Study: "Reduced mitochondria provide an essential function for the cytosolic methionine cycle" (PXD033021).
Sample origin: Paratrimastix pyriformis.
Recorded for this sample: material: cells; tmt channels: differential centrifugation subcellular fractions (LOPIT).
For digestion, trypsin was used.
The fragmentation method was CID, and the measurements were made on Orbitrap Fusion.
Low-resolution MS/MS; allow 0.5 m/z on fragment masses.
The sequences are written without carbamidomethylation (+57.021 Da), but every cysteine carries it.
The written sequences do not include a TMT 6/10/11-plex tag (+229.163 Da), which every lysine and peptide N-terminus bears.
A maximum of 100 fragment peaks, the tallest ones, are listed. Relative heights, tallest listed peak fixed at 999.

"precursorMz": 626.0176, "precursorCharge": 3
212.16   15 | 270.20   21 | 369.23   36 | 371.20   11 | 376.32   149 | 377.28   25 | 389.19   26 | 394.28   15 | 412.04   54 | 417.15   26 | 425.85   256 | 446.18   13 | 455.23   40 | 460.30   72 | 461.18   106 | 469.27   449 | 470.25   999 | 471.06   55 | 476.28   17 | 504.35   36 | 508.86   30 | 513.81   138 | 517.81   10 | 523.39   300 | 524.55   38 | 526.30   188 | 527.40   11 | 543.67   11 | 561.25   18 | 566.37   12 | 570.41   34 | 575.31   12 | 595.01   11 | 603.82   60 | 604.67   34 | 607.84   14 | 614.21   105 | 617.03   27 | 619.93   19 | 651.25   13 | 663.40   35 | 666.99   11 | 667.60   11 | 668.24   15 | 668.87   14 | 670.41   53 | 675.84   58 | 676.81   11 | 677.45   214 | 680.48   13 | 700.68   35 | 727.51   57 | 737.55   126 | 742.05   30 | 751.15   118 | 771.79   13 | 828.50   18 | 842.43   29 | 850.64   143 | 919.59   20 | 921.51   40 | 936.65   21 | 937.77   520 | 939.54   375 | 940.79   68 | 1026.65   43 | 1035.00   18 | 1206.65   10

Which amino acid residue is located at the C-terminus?
Lysine [K].

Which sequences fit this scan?
* AGPAPNLSPDGFFK: very strong

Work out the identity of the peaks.
  376.32 y1
  377.28 y1 M+1
  425.85 b7^2
  455.23 b3
  460.30 b8-18^2
  469.27 b8^2
  470.25 y6^2
  508.86 b9-18^2
  513.81 y7^2
  523.39 y2
  524.55 y2 M+1
  526.30 b4
  527.40 b4 M+1
  570.41 y8^2
  603.82 b11^2
  670.41 y3
  675.84 y10^2
  677.45 b12^2
  727.51 y4
  737.55 b6
  742.05 b13-18^2
  751.15 b13^2 or y12-18^2
  842.43 y5
  850.64 b7
  919.59 b8-18
  921.51 y6-18
  937.77 b8
  939.54 y6
  1026.65 y7

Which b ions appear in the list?
b3, b4, b6, b7, b8, b11 and b12.

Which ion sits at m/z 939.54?
Ion: y6. m/z: 939.54. Corresponds to the last 6 residues (PDGFFK), charge 1+.

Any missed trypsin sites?
Zero.